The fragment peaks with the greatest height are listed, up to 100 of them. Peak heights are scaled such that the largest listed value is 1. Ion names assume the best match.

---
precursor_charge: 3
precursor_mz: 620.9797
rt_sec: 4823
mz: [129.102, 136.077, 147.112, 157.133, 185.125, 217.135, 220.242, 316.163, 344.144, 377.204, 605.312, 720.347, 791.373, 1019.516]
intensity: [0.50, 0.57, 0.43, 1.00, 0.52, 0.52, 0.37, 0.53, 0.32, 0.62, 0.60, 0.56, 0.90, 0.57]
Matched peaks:
129.102 → y1-H2O
147.112 → y1
157.133 → a2
185.125 → b2
316.163 → int PFA
344.144 → int DVE
377.204 → y3
605.312 → y5
720.347 → y6
791.373 → y7
Leading candidate: AIENPFAVEVADVETEK
Estimated confidence: fairly confident
Modified residues: none
Intensity explained: 74%
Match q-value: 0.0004

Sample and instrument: organism=Streptococcus pneumoniae TIGR4. Sample conditions: strain: TIGR4; material: purified 70S ribosome; extract: in-gel trypsin digest, three gel slices. The proteins underwent trypsin digestion. The measurements were made on Q Exactive HF.